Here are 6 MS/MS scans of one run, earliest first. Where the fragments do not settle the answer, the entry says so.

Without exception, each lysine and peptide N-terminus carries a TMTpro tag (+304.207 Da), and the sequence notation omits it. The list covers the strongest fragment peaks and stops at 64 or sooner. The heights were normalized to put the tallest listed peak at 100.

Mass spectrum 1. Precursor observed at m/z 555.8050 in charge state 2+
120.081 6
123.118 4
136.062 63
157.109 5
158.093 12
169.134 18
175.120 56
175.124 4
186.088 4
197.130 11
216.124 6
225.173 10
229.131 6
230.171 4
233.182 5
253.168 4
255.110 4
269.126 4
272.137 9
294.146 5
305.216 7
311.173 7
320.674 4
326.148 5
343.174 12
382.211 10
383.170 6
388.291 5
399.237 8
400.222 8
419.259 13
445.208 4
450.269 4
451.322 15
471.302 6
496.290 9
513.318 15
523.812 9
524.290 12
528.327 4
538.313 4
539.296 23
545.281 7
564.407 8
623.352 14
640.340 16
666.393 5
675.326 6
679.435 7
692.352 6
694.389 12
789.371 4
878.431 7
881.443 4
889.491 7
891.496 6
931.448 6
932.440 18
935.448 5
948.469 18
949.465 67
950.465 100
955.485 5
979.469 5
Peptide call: NFGAQNR, probability 75%
Assignments: 120.081 [immonium F] | 157.109 [y1-H2O] | 158.093 [y1-NH3] | 175.120 [y1] | 272.137 [y2-NH3] | 305.216 [intact tag] | 419.259 [b1] | 545.281 [y5] | 623.352 [b3] | 666.393 [a4] | 675.326 [y6-NH3] | 692.352 [y6] | 694.389 [b4]

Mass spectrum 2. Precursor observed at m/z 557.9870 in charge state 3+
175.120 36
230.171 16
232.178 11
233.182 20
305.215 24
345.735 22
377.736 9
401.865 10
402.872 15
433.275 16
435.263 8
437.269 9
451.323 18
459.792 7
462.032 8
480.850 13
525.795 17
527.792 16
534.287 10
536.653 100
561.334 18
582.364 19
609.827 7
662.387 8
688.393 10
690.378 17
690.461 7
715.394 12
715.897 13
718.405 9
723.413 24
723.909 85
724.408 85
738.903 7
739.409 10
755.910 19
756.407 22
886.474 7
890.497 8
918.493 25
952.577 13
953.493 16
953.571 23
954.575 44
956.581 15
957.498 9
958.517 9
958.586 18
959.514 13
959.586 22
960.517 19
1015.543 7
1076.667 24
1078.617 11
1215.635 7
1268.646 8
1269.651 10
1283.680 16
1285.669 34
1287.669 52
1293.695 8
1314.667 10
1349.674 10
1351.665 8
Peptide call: QQEIDM[Oxidation]KR, probability 40%
Assignments: 175.120 [y1] | 305.215 [intact tag] | 345.735 [y3-CH4SO++] | 377.736 [y3++] | 433.275 [b1] | 536.653 [precursor-CH4SO+++] | 561.334 [b2] | 662.387 [a3] | 690.378 [b3] | 690.461 [y3-CH4SO] | 890.497 [a5] | 918.493 [b5]

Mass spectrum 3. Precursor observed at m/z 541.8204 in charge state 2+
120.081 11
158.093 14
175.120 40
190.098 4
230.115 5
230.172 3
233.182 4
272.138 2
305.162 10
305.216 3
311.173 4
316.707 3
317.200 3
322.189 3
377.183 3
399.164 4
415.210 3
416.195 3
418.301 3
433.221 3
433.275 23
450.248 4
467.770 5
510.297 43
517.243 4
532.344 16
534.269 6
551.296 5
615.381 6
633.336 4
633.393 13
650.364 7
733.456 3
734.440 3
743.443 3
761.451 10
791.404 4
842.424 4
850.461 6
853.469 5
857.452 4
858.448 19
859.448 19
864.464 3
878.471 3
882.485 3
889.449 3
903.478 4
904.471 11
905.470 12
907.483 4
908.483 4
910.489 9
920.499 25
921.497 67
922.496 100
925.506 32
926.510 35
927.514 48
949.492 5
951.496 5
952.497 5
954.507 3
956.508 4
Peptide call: unknown

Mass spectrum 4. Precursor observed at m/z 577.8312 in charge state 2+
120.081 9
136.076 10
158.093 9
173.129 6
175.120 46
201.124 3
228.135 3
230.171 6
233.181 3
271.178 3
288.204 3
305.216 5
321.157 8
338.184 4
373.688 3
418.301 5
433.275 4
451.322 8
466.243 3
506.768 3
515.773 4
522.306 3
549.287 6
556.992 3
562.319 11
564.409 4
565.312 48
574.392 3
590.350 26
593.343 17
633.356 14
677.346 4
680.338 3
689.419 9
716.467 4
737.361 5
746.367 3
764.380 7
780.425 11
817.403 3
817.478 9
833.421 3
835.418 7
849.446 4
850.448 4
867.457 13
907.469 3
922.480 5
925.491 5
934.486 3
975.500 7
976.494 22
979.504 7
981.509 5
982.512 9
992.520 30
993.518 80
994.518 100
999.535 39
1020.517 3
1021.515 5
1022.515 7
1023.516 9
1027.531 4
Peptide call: QEAFSIR, probability 80%
Assignments: 120.081 [immonium F] | 158.093 [y1-NH3] | 175.120 [y1] | 271.178 [y2-NH3] | 288.204 [y2] | 305.216 [intact tag] | 433.275 [b1] | 522.306 [y4] | 562.319 [b2] | 593.343 [y5] | 633.356 [b3] | 780.425 [b4] | 849.446 [b5-H2O] | 867.457 [b5]

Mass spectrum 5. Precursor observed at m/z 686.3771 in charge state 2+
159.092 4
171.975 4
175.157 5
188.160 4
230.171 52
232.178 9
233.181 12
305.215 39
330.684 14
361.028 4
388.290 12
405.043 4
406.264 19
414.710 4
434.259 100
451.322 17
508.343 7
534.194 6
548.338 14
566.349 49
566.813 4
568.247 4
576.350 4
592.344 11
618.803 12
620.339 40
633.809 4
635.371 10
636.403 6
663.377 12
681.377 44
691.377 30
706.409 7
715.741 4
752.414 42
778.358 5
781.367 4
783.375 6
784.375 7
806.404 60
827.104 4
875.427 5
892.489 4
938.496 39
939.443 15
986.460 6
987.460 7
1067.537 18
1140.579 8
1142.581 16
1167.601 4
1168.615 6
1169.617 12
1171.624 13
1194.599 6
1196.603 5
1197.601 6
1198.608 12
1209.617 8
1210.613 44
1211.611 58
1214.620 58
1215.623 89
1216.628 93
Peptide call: NSNADDK, probability 40%
Assignments: 305.215 [intact tag] | 451.322 [y1] | 548.338 [y2-H2O] | 566.349 [y2] | 592.344 [a3] | 620.339 [b3] | 663.377 [a4] | 681.377 [y3] | 691.377 [b4] | 752.414 [y4] | 806.404 [b5]

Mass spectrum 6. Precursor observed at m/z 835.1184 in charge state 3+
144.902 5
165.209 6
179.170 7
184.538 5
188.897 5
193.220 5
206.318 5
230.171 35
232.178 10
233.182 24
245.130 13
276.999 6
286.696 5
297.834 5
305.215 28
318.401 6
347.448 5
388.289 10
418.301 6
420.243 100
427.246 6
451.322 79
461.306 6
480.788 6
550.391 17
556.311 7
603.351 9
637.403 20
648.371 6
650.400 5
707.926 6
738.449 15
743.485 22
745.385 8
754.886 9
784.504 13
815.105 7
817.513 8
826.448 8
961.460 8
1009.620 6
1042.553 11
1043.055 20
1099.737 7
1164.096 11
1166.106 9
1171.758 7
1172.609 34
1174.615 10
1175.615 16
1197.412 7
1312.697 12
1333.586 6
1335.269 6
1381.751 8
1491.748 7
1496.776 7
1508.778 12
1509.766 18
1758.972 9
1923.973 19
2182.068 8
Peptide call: DPNNTDENEKTWK, probability 95%
Assignments: 305.215 [intact tag] | 420.243 [b1] | 451.322 [y1] | 603.351 [a3] | 637.403 [y2] | 650.400 [y5++] | 738.449 [y3] | 745.385 [b4] | 961.460 [b6] | 1042.553 [y12++] | 1043.055 [y12++ 13C] | 1333.586 [b9] | 1758.972 [y9]

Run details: Sample source (organism): Mus musculus. Recorded for this sample: run type: fraction series; material: hippocampus; fraction: 40. The enzyme used for digestion was trypsin. How were the spectra acquired? On Orbitrap Exploris 480, using HCD.